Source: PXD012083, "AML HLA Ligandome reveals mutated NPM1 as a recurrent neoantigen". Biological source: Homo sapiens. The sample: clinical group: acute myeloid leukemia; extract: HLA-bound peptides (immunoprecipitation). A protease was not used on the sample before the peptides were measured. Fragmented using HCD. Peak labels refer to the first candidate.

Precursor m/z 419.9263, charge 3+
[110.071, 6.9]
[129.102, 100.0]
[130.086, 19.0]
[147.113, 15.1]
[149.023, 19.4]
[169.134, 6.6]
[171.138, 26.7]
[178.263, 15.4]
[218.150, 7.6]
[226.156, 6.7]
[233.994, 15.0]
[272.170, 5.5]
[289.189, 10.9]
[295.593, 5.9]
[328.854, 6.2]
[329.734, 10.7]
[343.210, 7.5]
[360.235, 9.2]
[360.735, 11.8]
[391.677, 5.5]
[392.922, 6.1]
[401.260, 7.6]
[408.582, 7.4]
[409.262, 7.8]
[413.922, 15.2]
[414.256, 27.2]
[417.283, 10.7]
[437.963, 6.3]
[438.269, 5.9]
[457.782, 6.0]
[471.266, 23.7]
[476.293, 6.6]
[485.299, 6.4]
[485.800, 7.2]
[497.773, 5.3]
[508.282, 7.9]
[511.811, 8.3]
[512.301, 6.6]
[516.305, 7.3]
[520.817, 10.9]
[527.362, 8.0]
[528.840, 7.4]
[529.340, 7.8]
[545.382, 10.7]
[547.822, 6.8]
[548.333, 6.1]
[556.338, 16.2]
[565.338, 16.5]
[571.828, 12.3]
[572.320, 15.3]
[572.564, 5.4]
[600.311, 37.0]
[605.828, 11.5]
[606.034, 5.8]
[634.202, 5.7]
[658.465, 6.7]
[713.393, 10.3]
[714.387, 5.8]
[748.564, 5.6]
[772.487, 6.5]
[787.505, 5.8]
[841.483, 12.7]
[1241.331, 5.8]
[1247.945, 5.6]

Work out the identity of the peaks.
y1+ +K (147.11), y2+ +A (218.15), y3+ +A (289.19), y4+ +K (417.28), y5+ +K (545.38), y6+ +L (658.47), y6++ (329.73), y7+ +E (787.51), b3+ +RVS (343.21), b4+ +Q (471.27), b5+ +E (600.31), b6+ +L (713.39), b7+ +K (841.48), b8++ +K (485.30), b9++ +A (520.82), b10++ +A (556.34), y1-H2O+ (129.10), y1-NH3+ (130.09), b8-H2O++ (476.29), b9-H2O++ (511.81), b9-NH3++ (512.30), b10-NH3++ (547.82), a5+ (572.32), p-H2O+++ (413.92), p-NH3+++ (414.26), b8++ M+1 (485.80)

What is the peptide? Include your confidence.
RVSQELKKAAK
Match confidence: secure, 99%

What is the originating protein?
Protein Atg16l2 (ATG16L2, Q8NAA4), residues 220 to 230.

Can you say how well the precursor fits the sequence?
The error is +0.5 ppm, given a calculated m/z of 419.9261.

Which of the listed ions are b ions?
b3, b4, b5, b6, b7, b8, b9 and b10.

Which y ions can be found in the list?
y1, y2, y3, y4, y5, y6 and y7.